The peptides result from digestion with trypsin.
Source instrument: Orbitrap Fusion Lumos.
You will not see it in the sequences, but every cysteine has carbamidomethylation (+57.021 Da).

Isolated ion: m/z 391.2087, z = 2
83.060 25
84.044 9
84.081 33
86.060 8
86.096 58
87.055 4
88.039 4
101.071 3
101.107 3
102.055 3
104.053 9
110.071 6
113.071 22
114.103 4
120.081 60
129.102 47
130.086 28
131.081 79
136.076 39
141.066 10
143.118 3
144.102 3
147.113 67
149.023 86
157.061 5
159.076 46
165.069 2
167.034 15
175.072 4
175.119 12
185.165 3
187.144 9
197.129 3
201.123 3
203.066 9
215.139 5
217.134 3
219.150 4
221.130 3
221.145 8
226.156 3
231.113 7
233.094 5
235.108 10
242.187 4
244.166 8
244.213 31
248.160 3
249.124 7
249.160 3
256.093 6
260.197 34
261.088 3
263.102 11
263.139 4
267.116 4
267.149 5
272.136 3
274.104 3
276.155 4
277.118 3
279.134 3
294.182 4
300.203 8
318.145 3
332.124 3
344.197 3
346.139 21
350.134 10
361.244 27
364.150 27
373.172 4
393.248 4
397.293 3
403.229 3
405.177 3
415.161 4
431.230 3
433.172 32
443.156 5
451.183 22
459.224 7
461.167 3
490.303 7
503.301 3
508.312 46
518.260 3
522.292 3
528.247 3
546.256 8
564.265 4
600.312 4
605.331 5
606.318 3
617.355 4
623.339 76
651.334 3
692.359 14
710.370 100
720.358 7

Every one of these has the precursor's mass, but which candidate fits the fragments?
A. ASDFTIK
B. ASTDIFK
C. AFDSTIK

A

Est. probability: 0.99
What each peak is: imm. K-NH3 = 84.081, imm. L/I = 86.096, imm. D = 88.039, imm. K = 101.107, imm. F = 120.081, y_1-H2O = 129.102, y_1-NH3 = 130.086, a_2 = 131.081, b_2-H2O = 141.066, y_1 = 147.113, b_2 = 159.076, internal SD-CO = 175.072, internal TI-CO = 187.144, internal TI-H2O = 197.129, internal SD = 203.066, internal TI = 215.139, internal FT-CO = 221.130, internal FT-H2O = 231.113, internal DF-CO = 235.108, y_2-H2O = 242.187, internal FT = 249.124, b_3-H2O = 256.093, y_2 = 260.197, internal DF = 263.102, b_3 = 274.104, internal SDF-H2O = 332.124, internal DFT-H2O = 346.139, internal SDF = 350.134, y_3 = 361.244, internal DFT = 364.150, internal SDFT = 451.183, y_4-H2O = 490.303, y_4 = 508.312, y_5-H2O = 605.331, y_5-NH3 = 606.318, y_5 = 623.339, y_6-H2O = 692.359, y_6 = 710.370